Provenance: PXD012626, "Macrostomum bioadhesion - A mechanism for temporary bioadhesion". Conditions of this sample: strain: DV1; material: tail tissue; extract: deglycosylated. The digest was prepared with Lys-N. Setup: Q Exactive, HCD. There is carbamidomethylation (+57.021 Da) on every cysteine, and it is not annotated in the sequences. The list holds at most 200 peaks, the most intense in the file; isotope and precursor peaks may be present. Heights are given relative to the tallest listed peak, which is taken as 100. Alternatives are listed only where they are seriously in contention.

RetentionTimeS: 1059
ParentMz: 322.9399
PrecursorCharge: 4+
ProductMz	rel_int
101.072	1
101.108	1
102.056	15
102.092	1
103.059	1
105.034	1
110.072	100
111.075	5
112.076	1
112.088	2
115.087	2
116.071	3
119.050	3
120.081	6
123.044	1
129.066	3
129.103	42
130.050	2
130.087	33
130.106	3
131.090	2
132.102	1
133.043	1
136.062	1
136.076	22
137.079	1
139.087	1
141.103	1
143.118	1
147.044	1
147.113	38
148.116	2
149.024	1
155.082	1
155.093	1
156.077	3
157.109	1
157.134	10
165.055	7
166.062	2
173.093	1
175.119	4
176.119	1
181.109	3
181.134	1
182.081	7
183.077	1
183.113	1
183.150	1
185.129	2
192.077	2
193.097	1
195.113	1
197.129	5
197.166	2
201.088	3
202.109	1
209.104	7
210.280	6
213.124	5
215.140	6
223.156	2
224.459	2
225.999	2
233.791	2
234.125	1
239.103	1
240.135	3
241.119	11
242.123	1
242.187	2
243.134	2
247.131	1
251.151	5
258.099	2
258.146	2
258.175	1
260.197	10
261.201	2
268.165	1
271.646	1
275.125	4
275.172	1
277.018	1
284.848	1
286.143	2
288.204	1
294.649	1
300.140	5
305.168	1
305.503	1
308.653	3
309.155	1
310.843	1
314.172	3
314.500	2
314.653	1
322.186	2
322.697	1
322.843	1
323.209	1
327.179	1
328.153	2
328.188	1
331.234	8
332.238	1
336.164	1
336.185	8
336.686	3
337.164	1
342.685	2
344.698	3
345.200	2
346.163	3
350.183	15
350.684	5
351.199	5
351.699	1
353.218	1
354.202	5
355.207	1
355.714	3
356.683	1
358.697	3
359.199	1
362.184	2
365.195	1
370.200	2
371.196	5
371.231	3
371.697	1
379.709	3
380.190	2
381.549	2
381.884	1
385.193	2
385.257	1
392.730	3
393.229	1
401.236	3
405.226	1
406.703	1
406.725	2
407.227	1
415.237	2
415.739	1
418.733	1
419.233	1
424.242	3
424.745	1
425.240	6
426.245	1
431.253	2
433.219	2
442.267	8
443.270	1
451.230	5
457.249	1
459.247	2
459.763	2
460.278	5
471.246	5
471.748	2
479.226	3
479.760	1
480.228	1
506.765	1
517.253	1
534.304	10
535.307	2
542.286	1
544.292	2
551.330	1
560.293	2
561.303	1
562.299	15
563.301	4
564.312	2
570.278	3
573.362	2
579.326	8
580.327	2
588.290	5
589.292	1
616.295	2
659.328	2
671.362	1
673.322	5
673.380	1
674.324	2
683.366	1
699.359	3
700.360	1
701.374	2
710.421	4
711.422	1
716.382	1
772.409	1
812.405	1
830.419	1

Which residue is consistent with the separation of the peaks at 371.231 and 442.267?
The spacing of 71.036 matches alanine (A), whose residue mass is 71.037.

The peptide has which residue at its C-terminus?
K (lysine).

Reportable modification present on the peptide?
No, nothing to report.

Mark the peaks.
147.11 y1+ +K, 260.20 y2+ +I, 331.23 y3+ +A, 460.28 y4+ +E, 573.36 y5+ +L, 710.42 y6+ +H, 355.71 y6++, 424.24 y7++ +H, 459.76 y8++ +A, 258.15 b2+ +KE, 371.23 b3+ +I, 442.27 b4+ +A, 579.33 b5+ +H, 716.38 b6+ +H, 358.70 b6++, 415.24 b7++ +L, 479.76 b8++ +E, 381.55 b10+++ +AI, 129.10 y1-H2O+, 130.09 y1-NH3+, 242.19 y2-H2O+, 240.14 b2-H2O+, 241.12 b2-NH3+, 353.22 b3-H2O+, 354.20 b3-NH3+, 425.24 b4-NH3+, 213.12 b4-NH3++, 562.30 b5-NH3+, 699.36 b6-NH3+, 350.18 b6-NH3++, 406.73 b7-NH3++, 471.25 b8-NH3++, 506.77 b9-NH3++, 101.11 a1+, 551.33 a5+, 157.13 IA-CO internal, 173.09 EA-CO internal, 181.11 AH-CO internal, 183.08 EA-H2O internal, 185.13 IA internal, 201.09 EA internal, 209.10 AH internal, 215.14 EI-CO internal, 223.16 HL-CO internal, 243.13 EI internal, 247.13 HH-CO internal, 251.15 HL internal, 275.13 HH internal, 314.17 EIA internal, 322.19 IAH internal, 346.16 AHH internal, 451.23 EIAH internal, 459.25 IAHH internal, 517.25 HHLE internal, 102.06 imm. E, 110.07 imm. H, 103.06 imm. E M+1, 111.08 imm. H M+1, 130.11 y1-H2O+ M+1, 131.09 y1-NH3+ M+1, 148.12 y1+ M+1, 242.12 b2-NH3+ M+1, 261.20 y2+ M+1, 332.24 y3+ M+1, 350.68 b6-NH3++ M+1, 355.21 b3-NH3+ M+1, 359.20 b6++ M+1, 381.88 b10+++ M+1, 407.23 b7-NH3++ M+1, 415.74 b7++ M+1, 424.75 y7++ M+1, 426.25 b4-NH3+ M+1, 443.27 b4+ M+1, 471.75 b8-NH3++ M+1, 563.30 b5-NH3+ M+1, 580.33 b5+ M+1, 700.36 b6-NH3+ M+1, 711.42 y6+ M+1

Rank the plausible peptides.
1. KEIAHHLEAIK (high)

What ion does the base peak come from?
The ion imm. H gives the peak at m/z 110.072; it corresponds to the immonium ion of histidine.

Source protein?
ATP synthase F1 subunit epsilon (BOX15_Mlig026008g2, A0A267H432), residues 114 to 124; number of other genes with the same peptide: 1.

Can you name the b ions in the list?
b2, b3, b4, b5, b6, b7, b8 and b10.